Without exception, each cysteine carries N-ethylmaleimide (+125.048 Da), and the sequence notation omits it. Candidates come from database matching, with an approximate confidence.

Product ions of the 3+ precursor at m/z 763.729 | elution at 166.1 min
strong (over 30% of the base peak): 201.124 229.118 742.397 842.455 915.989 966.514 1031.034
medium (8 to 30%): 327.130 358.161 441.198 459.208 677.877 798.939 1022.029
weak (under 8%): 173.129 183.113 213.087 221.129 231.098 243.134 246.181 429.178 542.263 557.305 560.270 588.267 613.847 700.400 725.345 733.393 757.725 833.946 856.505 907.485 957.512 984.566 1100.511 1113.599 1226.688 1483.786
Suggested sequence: DLETFSIEQLEQRPQTQVK
Probability: 99%
Mods: none | Calculated monoisotopic mass: 2288.1648 Da | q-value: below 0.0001 | Observed mass: 2288.165 Da | Residues the ladder does not order: D1-L2, P14-Q17, V18-K19
What each peak is: 201.12 a2+, 213.09 internal-ET-H2O, 229.12 b2+, 231.10 internal-ET, 243.13 internal-LE, 246.18 y2+, 358.16 b3+, 441.20 b4-H2O+, 459.21 b4+, 557.31 y9++, 588.27 b5-H2O+, 613.85 y10++, 677.88 y11++, 700.40 y6+, 733.39 y12-H2O++, 742.40 y12++, 757.73 precursor-H2O+++, 798.94 y13++, 833.95 y14-NH3++, 842.46 y14++, 856.51 y7+, 915.99 y15++, 957.51 y16-H2O++, 966.51 y16++, 984.57 y8+, 1022.03 y17-H2O++, 1031.03 y17++, 1113.60 y9+, 1226.69 y10+, 1483.79 y12+

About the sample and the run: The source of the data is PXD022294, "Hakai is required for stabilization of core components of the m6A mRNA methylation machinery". Sample: Drosophila melanogaster. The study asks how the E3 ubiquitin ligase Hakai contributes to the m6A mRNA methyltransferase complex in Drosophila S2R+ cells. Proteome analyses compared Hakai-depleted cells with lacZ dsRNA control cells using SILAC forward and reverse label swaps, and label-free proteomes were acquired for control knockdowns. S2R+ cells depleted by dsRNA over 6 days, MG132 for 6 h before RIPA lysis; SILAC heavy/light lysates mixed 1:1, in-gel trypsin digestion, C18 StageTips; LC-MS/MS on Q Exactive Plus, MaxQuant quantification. Sample conditions: strain: S2R+; material: cells; genotype: control knockdown (lacZ dsRNA). The protease here was trypsin. Spectra were acquired by HCD fragmentation; the instrument was Q Exactive Plus.